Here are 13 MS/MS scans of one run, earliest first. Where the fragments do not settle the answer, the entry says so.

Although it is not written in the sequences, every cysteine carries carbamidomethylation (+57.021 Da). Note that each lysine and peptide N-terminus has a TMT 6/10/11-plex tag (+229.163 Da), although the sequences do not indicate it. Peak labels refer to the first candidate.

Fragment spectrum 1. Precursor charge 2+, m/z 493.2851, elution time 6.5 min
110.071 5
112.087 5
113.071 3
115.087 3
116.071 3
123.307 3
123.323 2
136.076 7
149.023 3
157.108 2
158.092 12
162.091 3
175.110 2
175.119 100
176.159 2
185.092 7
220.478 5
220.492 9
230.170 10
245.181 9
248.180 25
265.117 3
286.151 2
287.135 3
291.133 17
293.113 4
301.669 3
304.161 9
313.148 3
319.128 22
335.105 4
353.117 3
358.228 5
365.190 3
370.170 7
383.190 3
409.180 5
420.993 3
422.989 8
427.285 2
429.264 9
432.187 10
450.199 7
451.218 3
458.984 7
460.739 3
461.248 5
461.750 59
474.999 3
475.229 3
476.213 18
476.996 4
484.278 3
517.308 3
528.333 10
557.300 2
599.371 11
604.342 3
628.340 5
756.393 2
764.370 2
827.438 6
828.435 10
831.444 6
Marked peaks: nothing assigned
Peptide candidates: no confident match

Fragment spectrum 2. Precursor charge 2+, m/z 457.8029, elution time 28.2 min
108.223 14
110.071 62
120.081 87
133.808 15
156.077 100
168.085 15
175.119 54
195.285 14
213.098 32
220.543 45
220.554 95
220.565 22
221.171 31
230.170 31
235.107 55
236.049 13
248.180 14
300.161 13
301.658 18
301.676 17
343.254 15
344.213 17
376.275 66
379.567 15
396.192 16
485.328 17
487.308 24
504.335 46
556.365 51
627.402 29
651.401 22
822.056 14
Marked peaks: nothing assigned
Peptide candidates: no peptide assigned

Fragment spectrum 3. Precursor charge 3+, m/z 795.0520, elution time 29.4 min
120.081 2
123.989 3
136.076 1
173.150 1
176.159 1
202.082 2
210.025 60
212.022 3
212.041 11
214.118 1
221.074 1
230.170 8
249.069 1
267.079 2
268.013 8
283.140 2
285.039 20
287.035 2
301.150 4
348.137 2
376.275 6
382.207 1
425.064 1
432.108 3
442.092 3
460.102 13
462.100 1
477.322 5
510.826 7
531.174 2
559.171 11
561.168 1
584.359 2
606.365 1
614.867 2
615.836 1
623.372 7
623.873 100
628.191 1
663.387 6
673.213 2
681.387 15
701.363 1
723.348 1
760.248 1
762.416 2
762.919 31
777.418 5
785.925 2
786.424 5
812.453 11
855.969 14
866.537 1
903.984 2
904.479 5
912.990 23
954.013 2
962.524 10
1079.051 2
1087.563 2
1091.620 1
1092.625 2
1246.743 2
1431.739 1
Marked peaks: nothing assigned
Peptide candidates: unassigned

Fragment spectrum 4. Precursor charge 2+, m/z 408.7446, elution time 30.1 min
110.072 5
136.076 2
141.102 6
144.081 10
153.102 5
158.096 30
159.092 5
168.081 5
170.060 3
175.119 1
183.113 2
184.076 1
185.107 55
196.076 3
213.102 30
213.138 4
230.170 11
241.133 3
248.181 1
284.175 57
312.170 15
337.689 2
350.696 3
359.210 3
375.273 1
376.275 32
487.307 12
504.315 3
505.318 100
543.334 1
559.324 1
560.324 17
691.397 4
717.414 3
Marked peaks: nothing assigned
Peptide candidates: no reliable match

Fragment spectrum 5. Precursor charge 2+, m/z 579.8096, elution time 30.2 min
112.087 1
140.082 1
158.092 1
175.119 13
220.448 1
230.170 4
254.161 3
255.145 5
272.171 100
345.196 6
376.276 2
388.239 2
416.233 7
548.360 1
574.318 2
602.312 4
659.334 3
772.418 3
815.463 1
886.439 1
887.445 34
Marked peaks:
imm R-NH3 112.09
y1-NH3 158.09
y1 175.12
cleaved tag 230.17
y2-H2O 254.16
y2-NH3 255.15
y2 272.17
b1 345.20
a2 388.24
b2 416.23
a3 574.32
b3 602.31
b4 659.33
b5 772.42
b6 887.45
Peptide candidates:
  DAWGLDPR - good, 95%
Protein: Ribonuclease R (rnr, A0ABX6N9Z5); Protein's organism: Oceanidesulfovibrio marinus

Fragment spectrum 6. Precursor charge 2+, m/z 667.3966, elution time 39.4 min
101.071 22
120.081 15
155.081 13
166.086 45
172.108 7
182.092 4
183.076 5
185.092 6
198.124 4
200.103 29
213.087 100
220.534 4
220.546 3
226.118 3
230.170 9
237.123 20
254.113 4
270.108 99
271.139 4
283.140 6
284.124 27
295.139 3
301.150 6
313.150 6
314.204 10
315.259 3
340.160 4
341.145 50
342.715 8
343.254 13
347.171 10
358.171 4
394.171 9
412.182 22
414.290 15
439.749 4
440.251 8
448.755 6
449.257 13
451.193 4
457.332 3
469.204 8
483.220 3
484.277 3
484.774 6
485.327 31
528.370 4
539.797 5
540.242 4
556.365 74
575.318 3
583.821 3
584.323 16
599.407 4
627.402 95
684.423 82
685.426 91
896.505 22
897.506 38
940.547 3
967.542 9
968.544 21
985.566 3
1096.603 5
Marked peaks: nothing assigned
Peptide candidates: not identified

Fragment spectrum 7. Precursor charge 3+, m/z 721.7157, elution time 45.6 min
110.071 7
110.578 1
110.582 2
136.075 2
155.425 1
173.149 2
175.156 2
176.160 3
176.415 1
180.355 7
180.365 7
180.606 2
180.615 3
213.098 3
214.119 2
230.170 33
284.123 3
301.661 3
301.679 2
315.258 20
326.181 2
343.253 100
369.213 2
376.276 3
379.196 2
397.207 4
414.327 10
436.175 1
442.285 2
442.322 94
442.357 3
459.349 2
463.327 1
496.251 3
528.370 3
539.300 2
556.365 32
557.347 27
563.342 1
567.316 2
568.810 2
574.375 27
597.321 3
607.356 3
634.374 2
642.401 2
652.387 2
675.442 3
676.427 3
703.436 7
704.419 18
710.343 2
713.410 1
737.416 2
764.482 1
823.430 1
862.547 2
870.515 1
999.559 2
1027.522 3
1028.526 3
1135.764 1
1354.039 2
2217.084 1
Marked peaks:
imm H 110.07
imm Y 136.08
cleaved tag 230.17
a1 315.26
b1 343.25
y4 496.25
b8++ 568.81
b9++ 597.32
b4 642.40
y6 710.34
y7 823.43
b6 870.52
b7 999.56
y9 1027.52
y9 M+1 1028.53
Peptide candidates:
  LGLEVEEHGFLVDGYTR - good, 90%
Protein: Type I-E CRISPR-associated protein Cas6/Cse3/CasE (cas6e, A0ABX6NEJ7); Protein's organism: Oceanidesulfovibrio marinus

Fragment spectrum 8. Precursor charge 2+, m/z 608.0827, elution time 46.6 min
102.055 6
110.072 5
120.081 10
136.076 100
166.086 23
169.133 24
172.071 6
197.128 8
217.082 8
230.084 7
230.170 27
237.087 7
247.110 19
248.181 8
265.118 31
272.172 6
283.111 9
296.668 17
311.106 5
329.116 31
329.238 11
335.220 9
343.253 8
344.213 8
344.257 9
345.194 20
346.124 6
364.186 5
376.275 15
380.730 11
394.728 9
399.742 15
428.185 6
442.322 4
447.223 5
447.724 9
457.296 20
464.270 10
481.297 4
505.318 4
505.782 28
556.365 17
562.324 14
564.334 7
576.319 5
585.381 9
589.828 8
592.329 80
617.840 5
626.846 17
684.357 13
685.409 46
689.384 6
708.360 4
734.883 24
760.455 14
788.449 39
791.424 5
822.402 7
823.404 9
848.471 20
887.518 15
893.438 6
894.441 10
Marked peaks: nothing assigned
Peptide candidates: no reliable match

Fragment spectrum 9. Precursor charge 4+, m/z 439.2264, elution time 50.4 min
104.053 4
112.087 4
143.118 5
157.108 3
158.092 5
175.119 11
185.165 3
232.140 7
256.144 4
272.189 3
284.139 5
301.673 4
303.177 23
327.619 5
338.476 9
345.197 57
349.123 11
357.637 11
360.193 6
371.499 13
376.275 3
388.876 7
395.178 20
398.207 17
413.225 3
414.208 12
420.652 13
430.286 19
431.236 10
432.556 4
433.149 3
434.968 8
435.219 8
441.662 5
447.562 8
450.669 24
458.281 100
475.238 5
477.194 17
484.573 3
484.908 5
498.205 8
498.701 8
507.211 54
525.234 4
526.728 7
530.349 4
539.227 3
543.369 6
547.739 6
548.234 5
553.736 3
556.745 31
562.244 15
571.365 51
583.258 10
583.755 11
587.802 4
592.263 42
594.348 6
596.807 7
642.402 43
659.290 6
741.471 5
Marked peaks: nothing assigned
Peptide candidates: unidentified

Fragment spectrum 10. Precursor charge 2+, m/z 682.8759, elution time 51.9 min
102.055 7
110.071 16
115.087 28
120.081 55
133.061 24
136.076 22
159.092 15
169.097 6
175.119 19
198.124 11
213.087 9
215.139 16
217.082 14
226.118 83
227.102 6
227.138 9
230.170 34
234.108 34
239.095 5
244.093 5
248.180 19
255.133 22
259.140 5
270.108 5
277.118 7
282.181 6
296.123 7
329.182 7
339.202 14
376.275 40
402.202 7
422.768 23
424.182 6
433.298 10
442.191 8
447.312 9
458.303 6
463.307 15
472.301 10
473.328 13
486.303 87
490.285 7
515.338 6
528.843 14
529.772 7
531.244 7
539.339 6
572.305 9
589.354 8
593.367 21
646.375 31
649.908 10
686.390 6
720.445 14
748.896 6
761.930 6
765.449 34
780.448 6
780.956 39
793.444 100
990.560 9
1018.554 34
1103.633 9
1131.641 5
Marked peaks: nothing assigned
Peptide candidates: not identified

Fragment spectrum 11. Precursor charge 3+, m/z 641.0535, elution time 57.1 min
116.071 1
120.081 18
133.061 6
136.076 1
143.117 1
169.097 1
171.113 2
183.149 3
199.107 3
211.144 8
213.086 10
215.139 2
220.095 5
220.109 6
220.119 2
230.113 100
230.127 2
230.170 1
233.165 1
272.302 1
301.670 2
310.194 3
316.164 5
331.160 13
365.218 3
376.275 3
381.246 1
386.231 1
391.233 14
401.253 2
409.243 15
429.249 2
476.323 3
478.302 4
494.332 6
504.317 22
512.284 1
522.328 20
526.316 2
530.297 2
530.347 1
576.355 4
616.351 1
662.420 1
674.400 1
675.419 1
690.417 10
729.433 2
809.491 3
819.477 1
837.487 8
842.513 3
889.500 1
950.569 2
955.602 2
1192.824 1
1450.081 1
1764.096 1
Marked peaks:
imm F 120.08
cleaved tag 230.17
y1 376.28
y3 576.36
b4 616.35
y4 675.42
b5 729.43
y6 819.48
b6 842.51
b7 955.60
Peptide candidates:
  TGIDLILFGSVAEK - good, 90%
Protein: Universal stress protein (DQK91_14600, A0A6P1ZEU8); Protein's organism: Oceanidesulfovibrio marinus

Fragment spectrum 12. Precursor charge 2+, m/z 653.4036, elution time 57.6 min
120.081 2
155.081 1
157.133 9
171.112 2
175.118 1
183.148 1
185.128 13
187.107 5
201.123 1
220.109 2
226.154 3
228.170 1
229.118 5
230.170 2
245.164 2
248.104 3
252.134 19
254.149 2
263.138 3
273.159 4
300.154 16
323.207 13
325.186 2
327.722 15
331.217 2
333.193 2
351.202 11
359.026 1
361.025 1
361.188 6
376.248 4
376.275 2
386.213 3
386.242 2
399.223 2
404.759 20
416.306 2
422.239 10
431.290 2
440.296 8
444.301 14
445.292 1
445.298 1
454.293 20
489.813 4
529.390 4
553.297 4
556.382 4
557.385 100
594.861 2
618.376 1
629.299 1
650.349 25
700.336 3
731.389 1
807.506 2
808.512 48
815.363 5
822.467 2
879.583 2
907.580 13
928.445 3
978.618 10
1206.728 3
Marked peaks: nothing assigned
Peptide candidates: no peptide assigned

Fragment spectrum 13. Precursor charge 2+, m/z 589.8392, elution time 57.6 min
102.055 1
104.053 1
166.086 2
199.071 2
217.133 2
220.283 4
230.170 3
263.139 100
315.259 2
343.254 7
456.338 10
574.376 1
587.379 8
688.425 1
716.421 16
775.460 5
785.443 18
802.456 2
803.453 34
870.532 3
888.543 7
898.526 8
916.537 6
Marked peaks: nothing assigned
Peptide candidates: unidentified

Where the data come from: The analysed material came from Oceanidesulfovibrio marinus. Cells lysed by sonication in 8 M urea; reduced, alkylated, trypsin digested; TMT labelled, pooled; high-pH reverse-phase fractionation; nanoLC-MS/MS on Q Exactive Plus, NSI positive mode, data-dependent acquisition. Recorded for this sample: run type: fraction series; strain: CS1; material: cells. The proteins were cleaved with trypsin. Run on Q Exactive Plus, fragmented with HCD.